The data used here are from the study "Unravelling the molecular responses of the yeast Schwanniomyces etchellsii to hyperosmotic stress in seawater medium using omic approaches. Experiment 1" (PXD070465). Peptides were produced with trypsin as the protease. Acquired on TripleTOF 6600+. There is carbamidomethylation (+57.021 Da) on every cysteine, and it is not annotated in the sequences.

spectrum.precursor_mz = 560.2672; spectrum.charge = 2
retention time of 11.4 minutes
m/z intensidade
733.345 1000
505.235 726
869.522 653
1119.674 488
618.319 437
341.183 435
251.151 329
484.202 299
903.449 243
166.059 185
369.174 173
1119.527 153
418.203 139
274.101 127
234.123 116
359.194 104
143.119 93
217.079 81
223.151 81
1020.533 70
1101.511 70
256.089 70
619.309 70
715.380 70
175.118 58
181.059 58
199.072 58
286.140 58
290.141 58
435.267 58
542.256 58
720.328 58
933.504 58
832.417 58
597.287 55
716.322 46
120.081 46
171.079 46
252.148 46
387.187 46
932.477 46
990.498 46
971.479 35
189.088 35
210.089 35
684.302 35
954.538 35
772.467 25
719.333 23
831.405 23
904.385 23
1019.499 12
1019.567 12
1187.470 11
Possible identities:
- ESGIDLSQDR, probability 99%
Modified residues: none
Error: -0.5 ppm
Measured neutral mass: 1118.520 Da
Ions assigned:
y6 733.345
y4 505.235
y5 618.319
b5-H2O 484.202
y8 903.449
b4-H2O 369.174
prec 1119.527
y3 418.203
b3 274.101
a4 359.194
b2 217.079
b3-H2O 256.089
y1 175.118
b2-H2O 199.072
internal GID 286.140
b6-H2O 597.287
y6-NH3 716.322
b4 387.187
a2 189.088